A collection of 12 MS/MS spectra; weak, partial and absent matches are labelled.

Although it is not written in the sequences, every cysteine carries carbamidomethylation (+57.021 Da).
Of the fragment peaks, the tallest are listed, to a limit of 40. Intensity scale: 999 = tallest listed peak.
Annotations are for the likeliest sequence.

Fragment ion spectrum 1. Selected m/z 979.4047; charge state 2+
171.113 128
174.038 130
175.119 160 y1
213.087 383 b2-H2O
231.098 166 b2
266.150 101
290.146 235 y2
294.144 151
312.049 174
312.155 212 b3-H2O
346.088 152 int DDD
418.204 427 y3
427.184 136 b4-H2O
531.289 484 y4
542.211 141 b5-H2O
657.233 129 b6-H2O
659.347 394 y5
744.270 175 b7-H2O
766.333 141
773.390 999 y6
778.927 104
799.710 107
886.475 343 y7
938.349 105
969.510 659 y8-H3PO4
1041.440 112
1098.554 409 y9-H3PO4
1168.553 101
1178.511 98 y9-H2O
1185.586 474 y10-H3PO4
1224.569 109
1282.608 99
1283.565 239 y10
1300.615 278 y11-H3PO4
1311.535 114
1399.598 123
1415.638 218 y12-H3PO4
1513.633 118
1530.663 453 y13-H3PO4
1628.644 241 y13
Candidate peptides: {"ETVDDDSET[Phospho]LNQLQDR": "98%"}
Explained intensity: 80%
Stretches of unproven order: E1-T2, S7-T9

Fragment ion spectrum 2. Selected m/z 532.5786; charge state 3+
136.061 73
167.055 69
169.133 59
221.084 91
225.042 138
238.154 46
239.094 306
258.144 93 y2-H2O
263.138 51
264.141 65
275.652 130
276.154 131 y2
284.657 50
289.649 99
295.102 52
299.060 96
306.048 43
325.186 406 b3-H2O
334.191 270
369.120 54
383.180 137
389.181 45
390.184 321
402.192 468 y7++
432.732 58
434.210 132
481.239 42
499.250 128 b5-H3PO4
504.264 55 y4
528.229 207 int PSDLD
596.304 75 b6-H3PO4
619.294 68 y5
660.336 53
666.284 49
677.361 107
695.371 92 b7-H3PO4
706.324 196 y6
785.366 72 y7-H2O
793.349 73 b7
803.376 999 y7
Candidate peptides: {"VKDSS[Phospho]PVPSDLDEK": "80%", "VKDS[Phospho]SPVPSDLDEK": "20%"}
The peaks do not settle the modification site.

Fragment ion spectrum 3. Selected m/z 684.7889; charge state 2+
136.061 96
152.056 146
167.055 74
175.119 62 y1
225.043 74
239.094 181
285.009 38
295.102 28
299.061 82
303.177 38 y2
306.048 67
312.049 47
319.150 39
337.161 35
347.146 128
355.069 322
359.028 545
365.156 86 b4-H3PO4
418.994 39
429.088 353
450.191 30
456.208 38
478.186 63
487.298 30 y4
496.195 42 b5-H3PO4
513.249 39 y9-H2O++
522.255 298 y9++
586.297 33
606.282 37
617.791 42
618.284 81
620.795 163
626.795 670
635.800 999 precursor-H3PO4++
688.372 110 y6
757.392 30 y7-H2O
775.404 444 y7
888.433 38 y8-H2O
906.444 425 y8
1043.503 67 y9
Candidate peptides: {"S[Phospho]SAHMSSNAIQR": "80%", "SS[Phospho]AHMSSNAIQR": "20%"}
The peaks do not settle the modification site.

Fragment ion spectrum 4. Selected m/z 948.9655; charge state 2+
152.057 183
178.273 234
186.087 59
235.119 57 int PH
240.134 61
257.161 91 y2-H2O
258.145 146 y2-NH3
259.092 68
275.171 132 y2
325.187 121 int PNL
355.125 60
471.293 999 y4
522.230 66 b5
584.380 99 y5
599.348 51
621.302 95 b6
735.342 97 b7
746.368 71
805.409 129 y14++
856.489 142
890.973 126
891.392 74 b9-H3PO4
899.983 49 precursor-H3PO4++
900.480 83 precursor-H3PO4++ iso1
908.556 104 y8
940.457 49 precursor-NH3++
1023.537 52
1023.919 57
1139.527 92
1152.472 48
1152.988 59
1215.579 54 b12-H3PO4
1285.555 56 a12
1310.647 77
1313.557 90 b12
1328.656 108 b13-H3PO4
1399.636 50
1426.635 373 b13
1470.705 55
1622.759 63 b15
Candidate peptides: {"SAEPHVNSS[Phospho]PNLIPVQK": "70%", "SAEPHVNS[Phospho]SPNLIPVQK": "30%"}
The peaks do not settle the modification site.

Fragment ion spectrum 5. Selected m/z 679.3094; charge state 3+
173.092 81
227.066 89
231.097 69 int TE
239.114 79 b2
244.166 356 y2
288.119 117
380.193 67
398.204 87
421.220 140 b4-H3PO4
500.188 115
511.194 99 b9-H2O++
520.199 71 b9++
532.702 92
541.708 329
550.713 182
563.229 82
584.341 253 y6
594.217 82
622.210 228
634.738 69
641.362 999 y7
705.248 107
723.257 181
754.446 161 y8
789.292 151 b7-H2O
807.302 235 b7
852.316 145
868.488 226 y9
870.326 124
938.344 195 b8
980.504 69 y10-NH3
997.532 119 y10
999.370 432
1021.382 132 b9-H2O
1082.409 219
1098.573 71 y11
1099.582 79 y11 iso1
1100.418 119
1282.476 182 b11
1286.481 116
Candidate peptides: {"HTS[Phospho]ISSNMTENIGPGSVPK": "50%", "HTSIS[Phospho]SNMTENIGPGSVPK": "35%", "HTSISS[Phospho]NMTENIGPGSVPK": "5%"}
The peaks do not settle the modification site.

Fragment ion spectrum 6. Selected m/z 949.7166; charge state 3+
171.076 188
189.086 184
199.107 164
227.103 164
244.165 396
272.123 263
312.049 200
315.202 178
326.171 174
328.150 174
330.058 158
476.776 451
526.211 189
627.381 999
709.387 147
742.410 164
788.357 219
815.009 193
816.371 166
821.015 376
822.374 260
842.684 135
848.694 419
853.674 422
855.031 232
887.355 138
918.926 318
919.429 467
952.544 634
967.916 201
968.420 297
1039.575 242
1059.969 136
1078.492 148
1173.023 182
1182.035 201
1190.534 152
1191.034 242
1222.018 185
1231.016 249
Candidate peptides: no reliable match

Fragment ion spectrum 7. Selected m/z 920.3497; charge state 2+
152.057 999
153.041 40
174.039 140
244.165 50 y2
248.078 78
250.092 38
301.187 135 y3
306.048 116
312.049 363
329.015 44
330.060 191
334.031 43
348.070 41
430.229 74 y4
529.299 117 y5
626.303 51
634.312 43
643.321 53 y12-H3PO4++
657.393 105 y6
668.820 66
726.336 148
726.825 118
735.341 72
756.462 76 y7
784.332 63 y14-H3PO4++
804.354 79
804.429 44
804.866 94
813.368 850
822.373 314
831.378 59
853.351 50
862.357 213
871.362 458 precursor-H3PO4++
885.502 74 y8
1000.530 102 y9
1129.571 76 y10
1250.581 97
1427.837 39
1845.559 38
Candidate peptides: {"SSDS[Phospho]S[Phospho]SEDEVKVEGPK": "45%", "SSDS[Phospho]SS[Phospho]EDEVKVEGPK": "35%", "S[Phospho]SDSSS[Phospho]EDEVKVEGPK": "5%"}
The peaks do not settle the modification site.

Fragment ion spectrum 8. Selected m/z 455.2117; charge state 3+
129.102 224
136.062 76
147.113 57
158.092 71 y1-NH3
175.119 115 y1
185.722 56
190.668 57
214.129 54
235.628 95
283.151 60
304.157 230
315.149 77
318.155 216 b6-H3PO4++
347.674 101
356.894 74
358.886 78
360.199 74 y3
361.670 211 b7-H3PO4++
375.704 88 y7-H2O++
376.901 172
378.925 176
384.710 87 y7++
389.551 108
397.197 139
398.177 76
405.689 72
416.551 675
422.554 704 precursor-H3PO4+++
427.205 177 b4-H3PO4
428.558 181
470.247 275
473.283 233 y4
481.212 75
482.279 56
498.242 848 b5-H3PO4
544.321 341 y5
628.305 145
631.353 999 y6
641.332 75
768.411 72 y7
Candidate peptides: {"RS[Phospho]NSAHSALNAR": "50%", "RSNS[Phospho]AHSALNAR": "50%"}
The peaks do not settle the modification site.

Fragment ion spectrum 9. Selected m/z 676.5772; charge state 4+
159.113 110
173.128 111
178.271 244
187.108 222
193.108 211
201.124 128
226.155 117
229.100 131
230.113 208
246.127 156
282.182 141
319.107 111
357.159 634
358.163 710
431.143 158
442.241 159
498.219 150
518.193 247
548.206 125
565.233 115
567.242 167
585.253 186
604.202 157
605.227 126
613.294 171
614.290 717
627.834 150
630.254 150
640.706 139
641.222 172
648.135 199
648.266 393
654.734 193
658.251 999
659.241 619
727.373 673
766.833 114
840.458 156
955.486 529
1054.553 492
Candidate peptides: unknown

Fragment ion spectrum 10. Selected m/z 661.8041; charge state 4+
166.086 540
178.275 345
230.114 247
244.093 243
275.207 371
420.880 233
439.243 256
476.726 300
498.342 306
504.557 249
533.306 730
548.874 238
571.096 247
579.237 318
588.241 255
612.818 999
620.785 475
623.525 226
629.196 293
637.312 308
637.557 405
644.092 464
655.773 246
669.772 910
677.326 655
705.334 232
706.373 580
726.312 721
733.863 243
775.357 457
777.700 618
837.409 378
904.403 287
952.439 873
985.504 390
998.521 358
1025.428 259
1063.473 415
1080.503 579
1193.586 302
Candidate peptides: unidentified

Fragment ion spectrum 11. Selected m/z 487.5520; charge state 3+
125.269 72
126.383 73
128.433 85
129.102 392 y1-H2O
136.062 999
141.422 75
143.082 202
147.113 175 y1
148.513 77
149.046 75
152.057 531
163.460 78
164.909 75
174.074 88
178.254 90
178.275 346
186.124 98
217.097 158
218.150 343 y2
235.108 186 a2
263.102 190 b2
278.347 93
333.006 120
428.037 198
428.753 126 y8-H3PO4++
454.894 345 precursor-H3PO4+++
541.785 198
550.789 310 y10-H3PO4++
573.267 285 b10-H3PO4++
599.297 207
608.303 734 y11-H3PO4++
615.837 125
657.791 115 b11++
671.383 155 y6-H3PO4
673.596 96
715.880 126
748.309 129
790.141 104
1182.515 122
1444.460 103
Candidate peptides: {"FDEDGKS[Phospho]IRDAK": "99%"}
Explained intensity: 41%
Stretches of unproven order: F1-D2, E3-D10

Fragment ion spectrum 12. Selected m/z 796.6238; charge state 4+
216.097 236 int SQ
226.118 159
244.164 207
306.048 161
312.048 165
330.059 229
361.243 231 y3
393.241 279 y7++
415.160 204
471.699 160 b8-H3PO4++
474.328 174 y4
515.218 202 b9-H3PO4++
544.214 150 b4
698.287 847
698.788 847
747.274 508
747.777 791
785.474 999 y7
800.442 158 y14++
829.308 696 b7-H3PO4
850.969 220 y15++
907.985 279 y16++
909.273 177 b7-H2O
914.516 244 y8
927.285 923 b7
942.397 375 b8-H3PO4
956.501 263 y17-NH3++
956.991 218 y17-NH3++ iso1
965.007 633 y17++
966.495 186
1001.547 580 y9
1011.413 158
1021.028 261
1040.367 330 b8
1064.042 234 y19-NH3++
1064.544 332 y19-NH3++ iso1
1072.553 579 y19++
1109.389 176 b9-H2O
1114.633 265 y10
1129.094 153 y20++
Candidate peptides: {"HYNES[Phospho]SELSQNNTEIDKLSEPVDITIK": "90%", "HYNESS[Phospho]ELSQNNTEIDKLSEPVDITIK": "10%"}
The peaks do not settle the modification site.
Explained intensity: 66%
Stretches of unproven order: H1-E4, S5-E7, S9-Q10, E14-K17, P21-D23, T25-K27

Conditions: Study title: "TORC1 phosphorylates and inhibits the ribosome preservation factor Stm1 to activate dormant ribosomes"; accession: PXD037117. The study's record names Saccharomyces cerevisiae and Homo sapiens. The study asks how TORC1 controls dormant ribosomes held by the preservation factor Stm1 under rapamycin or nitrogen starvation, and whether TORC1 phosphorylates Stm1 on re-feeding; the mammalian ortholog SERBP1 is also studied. The instrument in this experiment was Orbitrap Fusion Lumos.